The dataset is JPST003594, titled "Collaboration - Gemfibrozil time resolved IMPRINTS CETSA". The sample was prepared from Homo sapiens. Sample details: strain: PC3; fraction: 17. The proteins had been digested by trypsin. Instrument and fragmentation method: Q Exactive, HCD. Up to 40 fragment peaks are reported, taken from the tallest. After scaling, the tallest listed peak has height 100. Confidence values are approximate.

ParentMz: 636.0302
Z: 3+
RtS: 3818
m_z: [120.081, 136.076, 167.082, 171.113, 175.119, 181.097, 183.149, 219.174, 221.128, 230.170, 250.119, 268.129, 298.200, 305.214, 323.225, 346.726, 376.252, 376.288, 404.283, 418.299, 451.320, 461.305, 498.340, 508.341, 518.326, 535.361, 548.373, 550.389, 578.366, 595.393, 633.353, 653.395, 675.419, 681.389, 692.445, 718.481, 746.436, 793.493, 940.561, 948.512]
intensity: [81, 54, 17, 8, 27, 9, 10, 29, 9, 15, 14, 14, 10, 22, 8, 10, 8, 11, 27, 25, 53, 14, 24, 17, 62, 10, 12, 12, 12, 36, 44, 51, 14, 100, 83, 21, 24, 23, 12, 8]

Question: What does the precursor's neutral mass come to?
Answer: 1905.069 Da, from (m/z − 1.00728) × 3.

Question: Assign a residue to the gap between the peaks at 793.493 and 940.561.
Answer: Spacing 147.068 -> phenylalanine (F), residue mass 147.068.

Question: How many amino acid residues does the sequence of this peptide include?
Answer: The peptide is 15 residues long.

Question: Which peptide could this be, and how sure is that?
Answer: [TMTpro]-VGGYPSTFTPPPLLR (confidence 99%)

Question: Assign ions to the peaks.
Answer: 120.081 = imm. F | 136.076 = imm. Y | 175.119 = y1+ | 298.200 = y5++ | 305.214 = tag ion | 346.726 = y6++ | 376.288 = a1+ | 404.283 = b1+ | 461.305 = b2+ | 498.340 = y4+ | 518.326 = b3+ | 578.366 = y5-NH3+ | 595.393 = y5+ | 653.395 = a4+ | 675.419 = y6-NH3+ | 681.389 = b4+ | 692.445 = y6+ | 793.493 = y7+ | 940.561 = y8+ | 948.512 = b7-H2O+

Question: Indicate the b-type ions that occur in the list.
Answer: b1, b2, b3 and b4.

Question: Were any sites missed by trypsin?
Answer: No.

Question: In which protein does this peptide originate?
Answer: Laminin subunit alpha-5 (LAMA5, O15230), residues 2878 to 2892.